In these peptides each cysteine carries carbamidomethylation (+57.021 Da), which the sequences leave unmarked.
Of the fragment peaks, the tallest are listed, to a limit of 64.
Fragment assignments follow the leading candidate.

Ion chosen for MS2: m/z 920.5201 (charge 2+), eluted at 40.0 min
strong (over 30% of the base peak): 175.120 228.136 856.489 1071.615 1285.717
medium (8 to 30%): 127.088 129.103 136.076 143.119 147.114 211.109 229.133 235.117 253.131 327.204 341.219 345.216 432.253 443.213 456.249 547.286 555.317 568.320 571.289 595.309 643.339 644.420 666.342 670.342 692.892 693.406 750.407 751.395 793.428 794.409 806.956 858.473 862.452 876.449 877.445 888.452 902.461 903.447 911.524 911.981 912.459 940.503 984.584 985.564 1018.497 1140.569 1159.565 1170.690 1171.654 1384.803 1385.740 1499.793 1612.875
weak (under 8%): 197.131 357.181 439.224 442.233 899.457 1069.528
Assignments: 175.120 [y1], 211.109 [b2-NH3], 228.136 [b2], 341.219 [b3], 357.181 [internal QID], 439.224 [b4-NH3], 443.213 [internal IDVD], 456.249 [b4], 555.317 [b5], 644.420 [y6], 670.342 [b6], 692.892 [y13^2+], 750.407 [y14^2+], 751.395 [b7-H2O], 806.956 [y15^2+], 856.489 [y8], 862.452 [y16-NH3^2+], 911.524 [prec-H2O^2+], 911.981 [prec-NH3^2+], 984.584 [y9], 1071.615 [y10], 1170.690 [y11], 1285.717 [y12], 1384.803 [y13], 1499.793 [y14], 1612.875 [y15]
Interpretation: VQIDVDVSKPDLTAALR
Match confidence: secure
Mods: none
Monoisotopic mass: 1839.0102 Da
Intensity explained: 56%
Cleavages seen: 10 of 16
Protein's organism: Homo sapiens
Measured neutral mass: 1839.026 Da

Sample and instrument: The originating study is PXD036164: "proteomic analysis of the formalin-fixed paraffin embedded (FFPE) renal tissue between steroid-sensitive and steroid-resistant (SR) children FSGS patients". Origin (species): Homo sapiens. The sample: material: kidney biopsy, formalin-fixed paraffin-embedded; clinical group: focal segmental glomerulosclerosis (children). The sample was digested using trypsin. The peptide ions were fragmented by HCD; the mass spectrometer was Q Exactive HF.